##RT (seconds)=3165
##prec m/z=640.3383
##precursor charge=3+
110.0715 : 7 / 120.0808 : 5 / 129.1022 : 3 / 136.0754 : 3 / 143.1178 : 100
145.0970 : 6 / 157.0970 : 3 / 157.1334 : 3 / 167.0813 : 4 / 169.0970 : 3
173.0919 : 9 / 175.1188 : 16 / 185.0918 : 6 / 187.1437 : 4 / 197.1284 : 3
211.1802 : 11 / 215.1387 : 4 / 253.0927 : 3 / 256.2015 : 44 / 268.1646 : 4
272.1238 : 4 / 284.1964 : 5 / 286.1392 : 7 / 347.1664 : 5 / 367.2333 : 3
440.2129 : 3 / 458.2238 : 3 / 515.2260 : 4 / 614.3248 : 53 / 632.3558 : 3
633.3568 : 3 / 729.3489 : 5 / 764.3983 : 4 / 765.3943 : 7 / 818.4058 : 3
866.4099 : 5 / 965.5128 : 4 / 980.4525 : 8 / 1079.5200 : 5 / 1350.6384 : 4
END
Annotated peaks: immonium H = 110.0715, int VG-CO = 129.1022, a1 = 143.1178, int TA-CO = 145.0970, int VG = 157.0970, int PA = 169.0970, int TA = 173.0919, y1 = 175.1188, int IT-CO = 187.1437, int IT-H2O = 197.1284, int IT = 215.1387, int HD = 253.0927, a2 = 256.2015, int PAV = 268.1646, int GDV = 272.1238, b2 = 284.1964, int IGD = 286.1392, y3 = 347.1664, b3-H2O = 367.2333, int PAVGD = 440.2129, y6 = 614.3248, y7 = 729.3489, y16²⁺ = 818.4058, y8 = 866.4099, y9 = 980.4525, y10 = 1079.5200, y13 = 1350.6384
Candidate sequences:
1. [Carbamidomethyl]-LITAIGDVVNHDPAVGDR (prob. 70%)
Measured neutral mass: 1917.993 Da

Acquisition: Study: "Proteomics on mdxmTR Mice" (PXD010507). This sample is of Mus musculus origin. Label-free proteomics of skeletal muscle from mdxmTR mice, a Duchenne muscular dystrophy model lacking dystrophin and the telomerase RNA component. Sample conditions: strain: mdxmTR; material: skeletal muscle. For digestion, trypsin was used. The experiment used Q Exactive as its mass spectrometer.